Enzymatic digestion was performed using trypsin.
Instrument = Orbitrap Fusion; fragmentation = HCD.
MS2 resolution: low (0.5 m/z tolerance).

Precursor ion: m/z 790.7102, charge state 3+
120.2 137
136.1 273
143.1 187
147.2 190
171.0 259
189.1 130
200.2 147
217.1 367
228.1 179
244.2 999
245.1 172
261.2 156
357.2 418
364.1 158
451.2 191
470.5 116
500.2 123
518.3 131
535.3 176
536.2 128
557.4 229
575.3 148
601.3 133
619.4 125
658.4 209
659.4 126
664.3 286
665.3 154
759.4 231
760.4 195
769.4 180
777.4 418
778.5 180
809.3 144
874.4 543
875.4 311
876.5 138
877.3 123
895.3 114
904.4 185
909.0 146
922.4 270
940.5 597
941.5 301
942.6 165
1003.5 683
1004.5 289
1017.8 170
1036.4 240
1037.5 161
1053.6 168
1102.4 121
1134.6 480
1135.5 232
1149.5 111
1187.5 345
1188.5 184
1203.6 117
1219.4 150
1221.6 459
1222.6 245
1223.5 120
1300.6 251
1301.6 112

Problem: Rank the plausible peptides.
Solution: TDFSWDGINLSMEDTTSILPK [99%]

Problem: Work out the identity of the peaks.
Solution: y1 = 147.2, a2 = 189.1, b2 = 217.1, y2 = 244.2, y3 = 357.2, b3 = 364.1, b4 = 451.2, y5 = 557.4, b10²⁺ = 575.3, y6 = 658.4, y7 = 759.4, b7 = 809.3, y8 = 874.4, y8 M+1 = 875.4, b8-H2O = 904.4, b8 = 922.4, y9 = 1003.5, y9 M+1 = 1004.5, b9 = 1036.4, b9 M+1 = 1037.5, y10 = 1134.6, y10 M+1 = 1135.5, b10 = 1149.5, y11-H2O = 1203.6, y11 = 1221.6, y11 M+1 = 1222.6

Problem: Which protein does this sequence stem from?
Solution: Protein FAM131B (Fam131b, Q3TY60), residues 22 to 42.

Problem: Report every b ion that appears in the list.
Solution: b2, b3, b4, b7, b8, b9 and b10.

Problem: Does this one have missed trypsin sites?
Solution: There are none.

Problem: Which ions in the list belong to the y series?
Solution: y1, y2, y3, y5, y6, y7, y8, y9, y10 and y11.